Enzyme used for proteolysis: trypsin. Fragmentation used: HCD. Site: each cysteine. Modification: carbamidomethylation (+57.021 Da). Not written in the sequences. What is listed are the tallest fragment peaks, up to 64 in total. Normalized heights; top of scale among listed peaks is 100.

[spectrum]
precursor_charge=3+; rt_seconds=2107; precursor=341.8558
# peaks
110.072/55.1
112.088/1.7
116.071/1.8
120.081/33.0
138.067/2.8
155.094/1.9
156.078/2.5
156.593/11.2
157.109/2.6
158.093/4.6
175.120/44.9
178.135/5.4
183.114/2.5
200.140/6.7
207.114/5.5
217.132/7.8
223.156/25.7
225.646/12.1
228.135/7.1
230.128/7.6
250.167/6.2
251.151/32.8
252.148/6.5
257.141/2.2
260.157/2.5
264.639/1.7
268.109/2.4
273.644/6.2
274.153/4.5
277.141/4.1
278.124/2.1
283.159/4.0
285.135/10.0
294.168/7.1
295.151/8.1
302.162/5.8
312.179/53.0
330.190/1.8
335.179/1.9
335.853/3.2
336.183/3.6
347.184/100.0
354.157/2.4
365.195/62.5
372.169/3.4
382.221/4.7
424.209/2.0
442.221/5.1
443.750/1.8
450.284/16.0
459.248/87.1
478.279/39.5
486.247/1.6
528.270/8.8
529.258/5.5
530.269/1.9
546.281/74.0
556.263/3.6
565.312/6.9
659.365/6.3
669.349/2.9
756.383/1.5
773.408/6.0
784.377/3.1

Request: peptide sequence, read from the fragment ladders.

The precursor ion (m/z 341.8558, charge 3+) has a neutral mass of 1022.546 Da.

Take water plus a proton (19.018) as the start and read the y series from the C-terminus:
y1 175.120: +156.102 = R
y2 312.179: +137.059 = H
y3 459.248: +147.069 = F
y4 546.281: +87.033 = S
y5 659.365: +113.084 = L/I
y6 773.408: +114.043 = N
From the last y ion to the whole peptide (MH+): 250.14 = perhaps H + L/I (order unknown)

For the b series, read from the N-terminus and start from a proton (1.007):
b2 251.151: +250.144 = perhaps H + L/I (order unknown)
b3 365.195: +114.044 = N
b4 478.279: +113.084 = L/I
b5 565.312: +87.033 = S
Step from the last b ion to MH+ less water: 440.23 = residues left unassigned

Reading, N- to C-terminus: [250.144]NLSFHR (unresolved stretches are given as masses). L = Leu or Ile.

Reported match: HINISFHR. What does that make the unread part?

250.144 = HI (calculated 250.143)
Peptide mass: 1022.541 Da (calculated).

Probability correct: 99%
Fragment assignments: 347.184 b3-H2O; 459.248 y3; 546.281 y4; 365.195 b3; 110.072 H immonium; 312.179 y2; 175.120 y1; 478.279 b4; 120.081 F immonium; 251.151 b2; 223.156 a2; 450.284 a4; 156.593 y2++; 285.135 internal FH; 528.270 y4-H2O; 295.151 y2-NH3; 230.128 y3++; 294.168 y2-H2O; 228.135 internal IN; 565.312 b5; 200.140 internal IN-CO; 659.365 y5; 273.644 y4++; 773.408 y6; 529.258 y4-NH3; 442.221 y3-NH3; 158.093 y1-NH3; 274.153 b5-H2O++; 283.159 b5++; 336.183 precursor-NH3+++; 372.169 internal SFH; 335.853 precursor-H2O+++; 157.109 y1-H2O; 354.157 internal SFH-H2O; 257.141 internal FH-CO; 330.190 y5++; 443.750 y7++; 264.639 y4-H2O++; 112.088 R-NH3 immonium; 756.383 y6-NH3